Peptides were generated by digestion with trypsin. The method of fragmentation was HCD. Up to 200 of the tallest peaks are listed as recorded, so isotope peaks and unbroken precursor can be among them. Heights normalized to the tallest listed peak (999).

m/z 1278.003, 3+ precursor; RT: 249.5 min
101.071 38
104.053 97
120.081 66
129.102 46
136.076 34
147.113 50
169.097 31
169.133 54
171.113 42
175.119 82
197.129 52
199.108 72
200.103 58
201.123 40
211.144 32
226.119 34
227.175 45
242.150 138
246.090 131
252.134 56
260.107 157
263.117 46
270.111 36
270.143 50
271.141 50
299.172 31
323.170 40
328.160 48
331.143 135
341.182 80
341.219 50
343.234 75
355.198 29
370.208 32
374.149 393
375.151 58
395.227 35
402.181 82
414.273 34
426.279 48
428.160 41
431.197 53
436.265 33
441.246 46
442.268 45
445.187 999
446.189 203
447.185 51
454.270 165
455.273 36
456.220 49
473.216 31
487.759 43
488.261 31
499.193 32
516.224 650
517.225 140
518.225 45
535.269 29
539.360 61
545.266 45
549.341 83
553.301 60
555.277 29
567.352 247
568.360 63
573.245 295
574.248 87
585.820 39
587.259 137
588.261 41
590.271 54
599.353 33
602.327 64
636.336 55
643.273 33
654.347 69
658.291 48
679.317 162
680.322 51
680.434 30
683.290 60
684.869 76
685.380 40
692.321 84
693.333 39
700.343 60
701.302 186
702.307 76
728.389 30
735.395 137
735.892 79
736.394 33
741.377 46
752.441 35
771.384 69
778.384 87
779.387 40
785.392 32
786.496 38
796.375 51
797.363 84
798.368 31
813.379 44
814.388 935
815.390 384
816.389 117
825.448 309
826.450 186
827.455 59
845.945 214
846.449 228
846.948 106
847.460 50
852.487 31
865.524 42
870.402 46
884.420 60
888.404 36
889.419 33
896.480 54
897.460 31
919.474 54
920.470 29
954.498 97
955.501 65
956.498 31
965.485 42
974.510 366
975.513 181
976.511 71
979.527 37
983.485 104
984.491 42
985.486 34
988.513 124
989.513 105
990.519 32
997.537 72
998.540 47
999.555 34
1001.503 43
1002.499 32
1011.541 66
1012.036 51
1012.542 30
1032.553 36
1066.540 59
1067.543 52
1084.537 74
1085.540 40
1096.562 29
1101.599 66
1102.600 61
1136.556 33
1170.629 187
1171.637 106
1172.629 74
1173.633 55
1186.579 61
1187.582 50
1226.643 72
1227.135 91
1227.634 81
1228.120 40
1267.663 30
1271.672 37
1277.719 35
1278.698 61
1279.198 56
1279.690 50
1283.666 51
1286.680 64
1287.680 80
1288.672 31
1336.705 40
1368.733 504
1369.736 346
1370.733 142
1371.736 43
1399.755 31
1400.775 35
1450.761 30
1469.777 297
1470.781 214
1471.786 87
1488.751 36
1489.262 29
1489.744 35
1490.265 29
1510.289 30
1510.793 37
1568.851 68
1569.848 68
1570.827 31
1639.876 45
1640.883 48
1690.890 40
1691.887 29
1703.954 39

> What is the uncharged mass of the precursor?
Evaluating 3 × (m/z − 1.00728) gives 3830.987 Da.

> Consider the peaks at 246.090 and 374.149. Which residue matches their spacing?
That is a gap of 128.059, so it matches glutamine (Q) (residue mass 128.059).

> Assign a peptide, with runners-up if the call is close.
(+43.01)-AMQAAGQIPATALLPTMTPDGLAVTPTPVPVVGSQMTR
ID confidence: almost certain

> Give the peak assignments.
101.071 imm(Q) | 104.053 imm(M) | 169.097 PA internal | 169.133 PV-CO internal | 171.113 GL internal | 175.119 y1 | 197.129 PV internal | 199.108 PT internal | 200.103 QA internal | 201.123 VT internal | 211.144 IP internal | 227.175 LL internal | 242.150 QI internal | 246.090 b2 | 252.134 PAT-H2O internal | 260.107 MQ internal | 270.111 PDG internal | 270.143 PAT internal | 271.141 QAA internal | 299.172 GQI internal | 328.160 QAAG internal | 331.143 MQA internal | 341.182 PATA internal | 341.219 GLAV internal | 370.208 AGQI internal | 374.149 b3 | 375.151 b3 iso1 | 395.227 PTPV internal | 402.181 MQAA internal | 428.160 b4-NH3 | 431.197 PTMT internal | 445.187 b4 | 446.189 b4 iso1 | 487.759 y9^2 | 488.261 y9^2 iso1 | 499.193 b5-NH3 | 516.224 b5 | 517.225 b5 iso1 | 518.225 b5 iso2 | 535.269 y4 | 549.341 PVPVVG internal | 553.301 PDGLAV internal | 567.352 PATALL internal | 568.360 PATALL internal iso1 | 573.245 b6 | 574.248 b6 iso1 | 585.820 y11^2 | 636.336 y12^2 | 643.273 PTMTPD internal | 679.317 y6 | 680.322 y6 iso1 | 683.290 b7-H2O | 684.869 y13^2 | 701.302 b7 | 702.307 b7 iso1 | 735.395 y14^2 | 735.892 y14^2 iso1 | 736.394 y14^2 iso2 | 778.384 y7 | 779.387 y7 iso1 | 796.375 b8-H2O | 797.363 b8-NH3 | 798.368 b8-NH3 iso1 | 814.388 b8 | 815.390 b8 iso1 | 816.389 b8 iso2 | 954.498 y19-NH3^2 | 974.510 y9 | 975.513 y9 iso1 | 976.511 y9 iso2 | 1011.541 y20^2 | 1012.036 y20^2 iso1 | 1012.542 y20^2 iso2 | 1136.556 b12-H2O | 1170.629 y11 | 1171.637 y11 iso1 | 1226.643 y24^2 | 1227.135 y24^2 iso1 | 1227.634 y24^2 iso2 | 1271.672 y12 | 1368.733 y13 | 1369.736 y13 iso1 | 1370.733 y13 iso2 | 1371.736 y13 iso3 | 1469.777 y14 | 1470.781 y14 iso1 | 1471.786 y14 iso2 | 1568.851 y15 | 1569.848 y15 iso1 | 1639.876 y16 | 1640.883 y16 iso1

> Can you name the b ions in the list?
b2, b3, b4, b5, b6, b7 and b8.

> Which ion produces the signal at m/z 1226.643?
m/z 1226.643 is labelled y24^2, which refers to the last 24 residues (PTMTPDGLAVTPTPVPVVGSQMTR), charge 2+.

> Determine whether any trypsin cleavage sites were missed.
None present.

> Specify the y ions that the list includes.
y1, y4, y6, y7, y9, y11, y12, y13, y14, y15, y16, y20 and y24.